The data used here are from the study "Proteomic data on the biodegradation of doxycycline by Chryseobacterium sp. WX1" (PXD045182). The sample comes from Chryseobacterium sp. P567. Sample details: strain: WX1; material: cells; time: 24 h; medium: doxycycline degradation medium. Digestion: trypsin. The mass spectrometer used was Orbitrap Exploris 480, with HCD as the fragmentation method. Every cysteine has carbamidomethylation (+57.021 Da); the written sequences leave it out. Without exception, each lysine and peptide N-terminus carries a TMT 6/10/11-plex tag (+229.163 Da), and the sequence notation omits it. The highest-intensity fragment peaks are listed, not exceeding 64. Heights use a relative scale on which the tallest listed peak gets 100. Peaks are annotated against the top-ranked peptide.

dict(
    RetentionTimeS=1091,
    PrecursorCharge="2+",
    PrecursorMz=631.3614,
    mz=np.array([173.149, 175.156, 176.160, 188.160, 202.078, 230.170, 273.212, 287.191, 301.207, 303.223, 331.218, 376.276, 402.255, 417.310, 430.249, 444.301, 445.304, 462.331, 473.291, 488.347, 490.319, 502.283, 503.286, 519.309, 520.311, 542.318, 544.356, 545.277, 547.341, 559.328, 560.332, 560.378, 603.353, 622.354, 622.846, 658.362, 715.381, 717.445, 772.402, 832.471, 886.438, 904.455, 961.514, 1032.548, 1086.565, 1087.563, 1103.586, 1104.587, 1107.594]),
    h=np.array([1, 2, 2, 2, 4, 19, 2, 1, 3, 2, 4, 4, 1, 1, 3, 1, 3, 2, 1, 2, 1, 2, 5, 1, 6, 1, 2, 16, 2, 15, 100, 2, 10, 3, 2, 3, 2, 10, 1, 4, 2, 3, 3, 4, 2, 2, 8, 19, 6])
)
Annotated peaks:
230.170: intact tag
545.277: b3
717.445: y5
376.276: y1
832.471: y6
430.249: b2
301.207: b1
961.514: y7
622.354: precursor-H2O^2
658.362: b4
273.212: a1
886.438: b7
547.341: y3
715.381: b5
622.846: precursor-NH3^2
473.291: y2-NH3
772.402: b6
490.319: y2
402.255: a2
Peptide call: AEDLGGNK
Probability: 0.99
Modifications: only the fixed ones
Molecular formula: C48[13C]8H94N12[15N]2O18
Calculated monoisotopic mass: 1260.7080 Da
Explained intensity: 28%
Bond coverage: 7 of 7
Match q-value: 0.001
Order not shown by the fragments: none